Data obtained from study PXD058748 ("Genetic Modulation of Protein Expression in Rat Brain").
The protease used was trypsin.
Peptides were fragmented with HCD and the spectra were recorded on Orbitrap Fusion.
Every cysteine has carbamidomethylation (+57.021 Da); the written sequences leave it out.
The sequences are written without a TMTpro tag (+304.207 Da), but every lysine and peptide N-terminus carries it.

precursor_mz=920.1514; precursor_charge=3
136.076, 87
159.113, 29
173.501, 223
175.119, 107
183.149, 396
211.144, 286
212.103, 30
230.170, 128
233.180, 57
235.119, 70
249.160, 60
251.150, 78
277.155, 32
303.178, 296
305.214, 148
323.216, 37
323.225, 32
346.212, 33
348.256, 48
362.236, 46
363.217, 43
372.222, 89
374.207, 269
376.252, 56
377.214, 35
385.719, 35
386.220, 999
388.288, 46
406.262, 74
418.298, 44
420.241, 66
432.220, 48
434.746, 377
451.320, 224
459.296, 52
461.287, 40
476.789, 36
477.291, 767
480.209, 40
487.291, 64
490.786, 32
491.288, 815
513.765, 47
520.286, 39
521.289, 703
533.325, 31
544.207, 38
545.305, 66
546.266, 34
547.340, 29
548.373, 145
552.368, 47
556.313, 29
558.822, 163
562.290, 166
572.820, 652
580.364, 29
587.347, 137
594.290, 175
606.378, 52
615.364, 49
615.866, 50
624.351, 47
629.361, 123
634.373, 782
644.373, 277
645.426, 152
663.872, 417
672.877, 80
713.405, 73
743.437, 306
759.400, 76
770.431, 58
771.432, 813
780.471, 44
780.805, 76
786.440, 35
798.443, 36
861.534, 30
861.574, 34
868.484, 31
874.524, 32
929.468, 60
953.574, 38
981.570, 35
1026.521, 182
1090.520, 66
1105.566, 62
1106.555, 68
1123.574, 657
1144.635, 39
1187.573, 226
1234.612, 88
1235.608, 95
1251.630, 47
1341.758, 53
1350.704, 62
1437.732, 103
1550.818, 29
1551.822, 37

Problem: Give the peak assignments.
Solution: y1 +R 175.119 | y2 +Q 303.178 | y3 +E 432.220 | y4 +L 545.305 | y5 +V 644.373 | y6 +D 759.400 | y9 +PSM[Oxidation] 1090.520 | y10 +P 1187.573 | y10++ 594.290 | b1 +T 406.262 | b2 +D 521.289 | b3 +L 634.373 | b4 +H 771.432 | b4++ 386.220 | b5 +P 868.484 | b5++ 434.746 | b6 +I 981.570 | b6++ 491.288 | b7 +Y 1144.635 | b7++ 572.820 | b8++ +I 629.361 | b9++ +S 672.877 | b11++ +VQ 786.440 | y8-CH4SO 929.468 | y9-CH4SO 1026.521 | y10-CH4SO 1123.574 | y10-CH4SO++ 562.290 | y11-CH4SO 1251.630 | y12-CH4SO 1350.704 | y13-CH4SO 1437.732 | y14-CH4SO 1550.818 | b4-H2O++ 377.214 | b9-H2O++ 663.872 | b10-H2O++ 713.405 | a3 606.378 | a4 743.437 | a6 953.574 | int. PI-CO 183.149 | int. PI 211.144 | int. HP 235.119 | int. IY-CO 249.160 | int. LH 251.150 | int. IY 277.155 | int. PIY 374.207 | int. LHPI 461.287 | int. PIYI 487.291 | int. PPSM[Oxidation]D 544.207 | Imm-Y 136.076 | whole tag 305.214 | y14-CH4SO isotope 1551.822

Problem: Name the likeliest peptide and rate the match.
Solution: TDLHPIYISVQPPSM[Oxidation]DVLEQR, probability 99%